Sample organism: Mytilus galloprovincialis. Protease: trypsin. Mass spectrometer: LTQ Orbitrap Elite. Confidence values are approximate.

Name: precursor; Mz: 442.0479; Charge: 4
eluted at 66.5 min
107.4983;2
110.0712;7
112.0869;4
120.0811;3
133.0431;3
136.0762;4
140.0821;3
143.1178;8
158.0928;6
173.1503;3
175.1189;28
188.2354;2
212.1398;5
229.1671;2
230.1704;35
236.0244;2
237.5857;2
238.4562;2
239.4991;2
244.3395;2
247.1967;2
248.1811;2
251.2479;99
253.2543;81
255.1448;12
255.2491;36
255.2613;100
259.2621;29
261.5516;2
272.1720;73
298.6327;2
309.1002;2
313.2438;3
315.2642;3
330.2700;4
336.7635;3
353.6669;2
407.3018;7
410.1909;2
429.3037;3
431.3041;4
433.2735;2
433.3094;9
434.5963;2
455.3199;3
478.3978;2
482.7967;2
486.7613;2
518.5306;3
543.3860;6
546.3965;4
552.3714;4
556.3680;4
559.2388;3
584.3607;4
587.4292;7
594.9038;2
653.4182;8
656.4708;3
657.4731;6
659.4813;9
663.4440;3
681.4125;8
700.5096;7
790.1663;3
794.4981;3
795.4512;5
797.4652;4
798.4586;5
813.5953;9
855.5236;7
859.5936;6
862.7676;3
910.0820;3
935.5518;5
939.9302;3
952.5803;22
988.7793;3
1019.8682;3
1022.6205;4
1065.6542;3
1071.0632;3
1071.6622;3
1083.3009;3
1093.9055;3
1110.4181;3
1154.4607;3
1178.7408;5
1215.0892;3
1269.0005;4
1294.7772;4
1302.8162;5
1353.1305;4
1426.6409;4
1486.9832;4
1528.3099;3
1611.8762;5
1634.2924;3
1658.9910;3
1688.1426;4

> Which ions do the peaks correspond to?
175.1189 (y1 +R), 272.1720 (y2 +P), 855.5236 (y5 +PK(+229.16)E), 952.5803 (y6 +P), 1065.6542 (y7 +L), 1178.7408 (y8 +I), 587.4292 (b1 +(+229.16)-K(+229.16)), 700.5096 (b2 +I), 813.5953 (b3 +L), 407.3018 (b3(2+)), 158.0928 (y1-17), 255.1448 (y2-17), 935.5518 (y6-17), 552.3714 (internal PPK(+229.16)), 584.3607 (internal PK(+229.16)E), 681.4125 (internal PPK(+229.16)E), 112.0869 (imm. R-17), 230.1704 (intact tag)

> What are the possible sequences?
(+229.16)-K(+229.16)ILPPK(+229.16)EPR - very high

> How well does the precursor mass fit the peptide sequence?
By calculation the m/z is 442.0471, which means an error of +1.7 ppm.

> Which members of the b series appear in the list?
b1, b2 and b3.